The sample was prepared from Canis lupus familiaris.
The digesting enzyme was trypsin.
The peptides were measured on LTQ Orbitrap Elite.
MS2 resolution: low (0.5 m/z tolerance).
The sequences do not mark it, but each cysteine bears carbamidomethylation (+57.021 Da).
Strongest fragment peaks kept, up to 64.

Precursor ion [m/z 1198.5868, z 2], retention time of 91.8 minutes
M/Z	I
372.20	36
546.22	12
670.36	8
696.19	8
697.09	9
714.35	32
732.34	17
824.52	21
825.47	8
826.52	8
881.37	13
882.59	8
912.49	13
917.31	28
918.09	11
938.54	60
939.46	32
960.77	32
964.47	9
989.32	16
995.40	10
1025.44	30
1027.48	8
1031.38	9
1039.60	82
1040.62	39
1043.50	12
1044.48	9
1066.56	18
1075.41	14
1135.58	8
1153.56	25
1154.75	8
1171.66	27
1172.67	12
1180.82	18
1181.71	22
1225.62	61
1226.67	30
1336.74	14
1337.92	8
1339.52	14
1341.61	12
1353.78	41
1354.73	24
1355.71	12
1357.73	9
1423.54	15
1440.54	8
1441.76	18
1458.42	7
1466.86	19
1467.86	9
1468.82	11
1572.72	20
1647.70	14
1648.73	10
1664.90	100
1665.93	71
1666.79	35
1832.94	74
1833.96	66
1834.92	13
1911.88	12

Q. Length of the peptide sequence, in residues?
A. Residue count: 24.

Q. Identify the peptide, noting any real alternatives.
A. CSATGSPAPTLQWTGGPGGQIPQK [99%]

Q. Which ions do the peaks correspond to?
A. 372.20 y3; 546.22 b6-18; 670.36 y6; 714.35 b8-18; 732.34 b8; 824.52 y8; 825.47 y8 isotope; 881.37 y9; 912.49 b10-18; 917.31 y18(2+); 938.54 y10; 939.46 y10 isotope; 960.77 y19(2+); 989.32 y20(2+); 1025.44 b11-18; 1039.60 y11; 1040.62 y11 isotope; 1043.50 b11; 1044.48 b11 isotope; 1075.41 y22(2+); 1153.56 b12-18; 1154.75 b12-18 isotope; 1171.66 b12; 1172.67 b12 isotope; 1225.62 y12; 1226.67 y12 isotope; 1336.74 y13-17; 1337.92 y13-17 isotope; 1339.52 b13-18; 1353.78 y13; 1354.73 y13 isotope; 1357.73 b13; 1441.76 b14-17; 1458.42 b14; 1466.86 y14; 1467.86 y14 isotope; 1572.72 b16; 1664.90 y16; 1665.93 y16 isotope; 1832.94 y18; 1833.96 y18 isotope; 1911.88 b20

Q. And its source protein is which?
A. Basement membrane-specific heparan sulfate proteoglycan core protein (HSPG2, A0A8C0RAX9), residues 1826 to 1849; number of other genes with the same peptide: 1.